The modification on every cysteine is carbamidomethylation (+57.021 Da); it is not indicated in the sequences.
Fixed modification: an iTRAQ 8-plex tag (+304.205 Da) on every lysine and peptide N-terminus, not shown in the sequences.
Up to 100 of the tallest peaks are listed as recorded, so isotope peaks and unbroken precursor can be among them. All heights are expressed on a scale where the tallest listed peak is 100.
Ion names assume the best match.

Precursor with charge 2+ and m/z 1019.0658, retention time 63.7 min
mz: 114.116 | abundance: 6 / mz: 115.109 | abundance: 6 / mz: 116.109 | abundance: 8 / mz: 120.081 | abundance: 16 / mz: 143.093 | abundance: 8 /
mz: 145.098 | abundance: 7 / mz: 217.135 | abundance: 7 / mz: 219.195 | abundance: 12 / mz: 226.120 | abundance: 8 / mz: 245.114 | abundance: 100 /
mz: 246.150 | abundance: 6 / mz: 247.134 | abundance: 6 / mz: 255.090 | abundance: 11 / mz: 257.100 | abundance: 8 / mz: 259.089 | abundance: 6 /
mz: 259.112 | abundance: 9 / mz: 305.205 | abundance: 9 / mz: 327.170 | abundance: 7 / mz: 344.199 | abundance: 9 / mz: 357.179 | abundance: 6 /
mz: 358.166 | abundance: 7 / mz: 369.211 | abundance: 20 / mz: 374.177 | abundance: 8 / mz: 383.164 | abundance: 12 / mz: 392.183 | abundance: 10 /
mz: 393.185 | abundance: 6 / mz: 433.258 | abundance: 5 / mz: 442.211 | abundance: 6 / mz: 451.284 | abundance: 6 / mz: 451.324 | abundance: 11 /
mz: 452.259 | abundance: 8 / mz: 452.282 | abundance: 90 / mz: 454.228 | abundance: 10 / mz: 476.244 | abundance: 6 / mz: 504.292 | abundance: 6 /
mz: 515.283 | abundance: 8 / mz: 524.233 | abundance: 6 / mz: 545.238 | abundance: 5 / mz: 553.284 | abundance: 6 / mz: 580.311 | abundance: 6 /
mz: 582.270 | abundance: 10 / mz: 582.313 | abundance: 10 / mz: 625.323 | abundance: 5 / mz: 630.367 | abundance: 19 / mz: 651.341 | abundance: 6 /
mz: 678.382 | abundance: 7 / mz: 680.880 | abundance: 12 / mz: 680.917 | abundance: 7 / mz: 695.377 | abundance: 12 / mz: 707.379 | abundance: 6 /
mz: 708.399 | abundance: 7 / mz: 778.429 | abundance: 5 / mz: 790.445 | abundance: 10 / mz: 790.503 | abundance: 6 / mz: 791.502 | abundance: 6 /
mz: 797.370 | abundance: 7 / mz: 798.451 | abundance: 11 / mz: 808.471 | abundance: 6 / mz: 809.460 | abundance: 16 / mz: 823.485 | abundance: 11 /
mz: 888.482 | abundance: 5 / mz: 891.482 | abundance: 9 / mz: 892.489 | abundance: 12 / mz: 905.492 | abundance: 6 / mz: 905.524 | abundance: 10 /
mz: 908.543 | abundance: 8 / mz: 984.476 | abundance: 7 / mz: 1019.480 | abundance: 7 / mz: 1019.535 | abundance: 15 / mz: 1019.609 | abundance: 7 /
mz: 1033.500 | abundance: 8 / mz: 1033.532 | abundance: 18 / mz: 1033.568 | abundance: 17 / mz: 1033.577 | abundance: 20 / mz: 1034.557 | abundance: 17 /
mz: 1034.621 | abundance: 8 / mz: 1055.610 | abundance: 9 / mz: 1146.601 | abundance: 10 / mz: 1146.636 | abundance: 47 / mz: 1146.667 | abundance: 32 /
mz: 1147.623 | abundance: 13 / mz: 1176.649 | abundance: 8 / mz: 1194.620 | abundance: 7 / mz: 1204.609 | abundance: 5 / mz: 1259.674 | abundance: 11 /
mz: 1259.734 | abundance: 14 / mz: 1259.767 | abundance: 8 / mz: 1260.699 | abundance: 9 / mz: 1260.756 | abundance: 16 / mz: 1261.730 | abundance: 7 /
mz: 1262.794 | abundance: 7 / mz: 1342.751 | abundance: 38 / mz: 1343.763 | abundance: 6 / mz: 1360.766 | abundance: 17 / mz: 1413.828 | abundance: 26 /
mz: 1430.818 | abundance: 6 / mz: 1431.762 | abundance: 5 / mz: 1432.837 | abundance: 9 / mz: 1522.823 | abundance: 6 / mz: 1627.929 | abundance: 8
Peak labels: y2 = 245.114; y3 = 392.183; y8 = 891.482; b1 = 452.282; b5 = 905.492; b6 = 1033.568; b7 = 1146.636; b8 = 1259.734; b9 = 1360.766; y3-H2O = 374.177; b5-NH3 = 888.482; b9-H2O = 1342.751; b10-H2O = 1413.828; b12-H2O = 1627.929; internal-QLD = 357.179; internal-PQLD = 454.228; internal-PQLDQL = 695.377; tag reporter = 114.116; tag reporter = 115.109; tag reporter = 116.109; b9-H2O isotope = 1343.763
Possible peptides:
#1 FPQLDQLITALTFPE (confident, 99%)
Calculated monoisotopic mass: 2036.1137 Da
Precursor error: +1.6 ppm
Backbone bonds with an ion: 8 of 14
Precursor neutral mass: 2036.117 Da

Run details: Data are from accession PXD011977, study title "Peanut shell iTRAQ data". The sample originates from Arachis hypogaea. Recorded for this sample: run type: fraction series; material: shell; extract: high-pH reversed-phase peptide fraction; itraq channels: mixed treatment conditions. The proteins had been digested by trypsin. Data were collected on TripleTOF 5600.